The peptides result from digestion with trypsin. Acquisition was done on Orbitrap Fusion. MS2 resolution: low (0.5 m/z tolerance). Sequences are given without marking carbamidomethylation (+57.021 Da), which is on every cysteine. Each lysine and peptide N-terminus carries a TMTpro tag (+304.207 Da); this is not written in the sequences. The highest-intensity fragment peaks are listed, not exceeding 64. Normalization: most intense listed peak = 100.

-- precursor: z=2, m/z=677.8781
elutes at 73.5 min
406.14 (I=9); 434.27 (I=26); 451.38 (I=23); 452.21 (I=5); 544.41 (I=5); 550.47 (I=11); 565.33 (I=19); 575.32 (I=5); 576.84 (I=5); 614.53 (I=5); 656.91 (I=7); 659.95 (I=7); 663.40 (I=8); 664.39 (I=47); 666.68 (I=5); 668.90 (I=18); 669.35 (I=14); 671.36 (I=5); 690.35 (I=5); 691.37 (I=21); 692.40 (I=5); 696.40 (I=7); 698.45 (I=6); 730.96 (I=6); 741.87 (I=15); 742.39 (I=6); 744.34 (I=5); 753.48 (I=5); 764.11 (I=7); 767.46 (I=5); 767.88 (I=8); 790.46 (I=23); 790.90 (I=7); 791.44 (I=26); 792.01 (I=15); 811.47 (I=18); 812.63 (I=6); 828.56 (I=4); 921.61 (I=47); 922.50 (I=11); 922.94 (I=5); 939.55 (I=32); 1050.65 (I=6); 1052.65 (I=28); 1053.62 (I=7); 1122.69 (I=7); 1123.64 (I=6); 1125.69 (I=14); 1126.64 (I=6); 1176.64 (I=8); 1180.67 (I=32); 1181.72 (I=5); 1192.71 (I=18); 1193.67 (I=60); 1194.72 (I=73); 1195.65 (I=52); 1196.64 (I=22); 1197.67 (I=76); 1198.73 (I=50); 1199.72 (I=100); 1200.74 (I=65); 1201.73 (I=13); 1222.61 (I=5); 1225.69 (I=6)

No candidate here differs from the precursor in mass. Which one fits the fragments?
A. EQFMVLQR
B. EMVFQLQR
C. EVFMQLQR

B

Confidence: very high
Assignments:
mz,ion
921.61,y7
664.39,b3
939.55,b5
1180.67,b7
1052.65,b6
434.27,b1
790.46,y6
691.37,y5
565.33,b2
811.47,b4
668.90,p-H2O²⁺
406.14,a1
1053.62,b6 iso1
812.63,b4 iso1
692.40,y5 iso1
1181.72,b7 iso1
544.41,y4